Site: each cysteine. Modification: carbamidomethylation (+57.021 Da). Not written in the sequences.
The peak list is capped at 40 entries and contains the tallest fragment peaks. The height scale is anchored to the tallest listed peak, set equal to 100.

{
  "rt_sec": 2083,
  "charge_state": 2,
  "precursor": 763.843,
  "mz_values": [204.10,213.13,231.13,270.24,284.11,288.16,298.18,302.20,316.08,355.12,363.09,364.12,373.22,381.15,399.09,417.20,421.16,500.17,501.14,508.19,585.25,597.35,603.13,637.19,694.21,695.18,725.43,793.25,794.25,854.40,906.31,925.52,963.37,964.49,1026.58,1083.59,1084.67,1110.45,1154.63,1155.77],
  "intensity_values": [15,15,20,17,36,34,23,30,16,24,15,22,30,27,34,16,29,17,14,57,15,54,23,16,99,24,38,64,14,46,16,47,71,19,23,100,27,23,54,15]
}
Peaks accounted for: 204.10: y2 | 364.12: y3 | 421.16: y4 | 508.19: y5 | 637.19: y6 | 694.21: y7 | 793.25: y8 | 906.31: y9 | 963.37: y10 | 1110.45: y11 | 316.08: b3 | 417.20: b4 | 298.18: b3-H2O | 399.09: b4-H2O | 603.13: b6-H2O | 288.16: a3 | 695.18: y7+i | 794.25: y8+i | 964.49: y10+i
Call: EGETFGLVGESGCGK
ID confidence: very high
Modifications: only the fixed ones
Formula: C63H99N17O25S
Theoretical neutral mass: 1525.6719 Da
Explained intensity: 48%
Cleavages seen: 11 of 14
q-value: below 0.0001
Precursor neutral mass: 1525.671 Da
Stretches of unproven order: E1-E3, G14-K15

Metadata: Organism(s): Bacillus subtilis subsp. subtilis NCIB 3610 = ATCC 6051 = DSM 10. Protease for the digest: trypsin. MS2 fragmentation method: HCD. Fragment m/z values are accurate only to about 0.5.